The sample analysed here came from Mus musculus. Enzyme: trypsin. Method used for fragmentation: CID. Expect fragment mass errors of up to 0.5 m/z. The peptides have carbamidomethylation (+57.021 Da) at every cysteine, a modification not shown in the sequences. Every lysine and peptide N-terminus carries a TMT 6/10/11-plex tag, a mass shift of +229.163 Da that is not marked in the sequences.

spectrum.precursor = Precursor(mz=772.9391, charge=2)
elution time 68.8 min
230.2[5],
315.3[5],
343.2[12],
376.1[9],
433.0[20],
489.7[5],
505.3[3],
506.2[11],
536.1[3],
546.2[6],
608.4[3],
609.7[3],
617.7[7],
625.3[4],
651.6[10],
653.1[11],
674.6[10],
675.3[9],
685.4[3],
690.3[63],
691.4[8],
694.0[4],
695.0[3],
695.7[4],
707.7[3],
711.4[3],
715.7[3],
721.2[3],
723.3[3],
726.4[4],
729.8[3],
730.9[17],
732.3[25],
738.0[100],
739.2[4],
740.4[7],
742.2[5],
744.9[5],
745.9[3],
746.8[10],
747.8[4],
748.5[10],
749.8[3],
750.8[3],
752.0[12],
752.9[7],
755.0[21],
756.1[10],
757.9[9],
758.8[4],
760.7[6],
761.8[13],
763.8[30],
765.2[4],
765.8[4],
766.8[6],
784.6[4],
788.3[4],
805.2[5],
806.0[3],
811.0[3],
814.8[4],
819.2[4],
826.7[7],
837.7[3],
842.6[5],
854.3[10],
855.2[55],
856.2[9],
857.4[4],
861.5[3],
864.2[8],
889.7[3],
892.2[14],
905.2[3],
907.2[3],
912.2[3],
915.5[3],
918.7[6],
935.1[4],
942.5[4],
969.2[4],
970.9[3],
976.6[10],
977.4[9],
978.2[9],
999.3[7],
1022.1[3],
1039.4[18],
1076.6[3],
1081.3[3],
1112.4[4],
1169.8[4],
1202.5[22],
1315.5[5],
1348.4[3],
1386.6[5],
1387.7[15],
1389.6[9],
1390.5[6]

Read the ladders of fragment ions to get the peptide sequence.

With a charge of 2+, the precursor at m/z 772.9391 amounts to 1543.864 Da as a neutral molecule.

y series, C-terminal residue first, counted from water plus a proton (19.018):
y1 376.1: +357.1 = K(+229.16)
y2 433.0: +56.9 = G
y3 546.2: +113.2 = L/I
y5 690.3: +144.1 = a mass that would fit G + S
y6 805.2: +114.9 = D
y7 892.2: +87.0 = S
y8 1039.4: +147.2 = F
y9 1202.5: +163.1 = Y
Gap between the last y ion and the whole peptide (MH+): 342.4 = L/I with the terminal +229.16

b ladder from the N-terminus, baseline proton = 1.007:
b1 343.2: +342.2 = L/I with the terminal +229.16
b2 506.2: +163.0 = Y
b3 653.1: +146.9 = F
b4 740.4: +87.3 = S
b5 855.2: +114.8 = D
b7 999.3: +144.1 = a mass that would fit G + S
b8 1112.4: +113.1 = L/I
Whole peptide (MH+, less water) minus the last b ion: 414.5 = a mass that would fit G + K(+229.16)

From these steps alone: LYFSD<144.1>LGK. L stands for leucine or isoleucine, which have the same mass.

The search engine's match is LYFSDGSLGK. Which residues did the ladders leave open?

Gap 144.1 -> GS (144.053)
Total: 1543.865 Da calculated, 1543.864 Da from the precursor.

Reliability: 0.99
Assigned peaks: a1 (315.3); b1 (343.2); y1 (376.1); y2 (433.0); b2 (506.2); y3 (546.2); a3 (625.3); b3 (653.1); y5 (690.3); y5 isotope (691.4); b4 (740.4); precursor-H2O++ (763.8); y6-NH3 (788.3); y6 (805.2); b5 (855.2); b5 isotope (856.2); y7 (892.2); b7 (999.3); y8 (1039.4); b8 (1112.4); y9 (1202.5)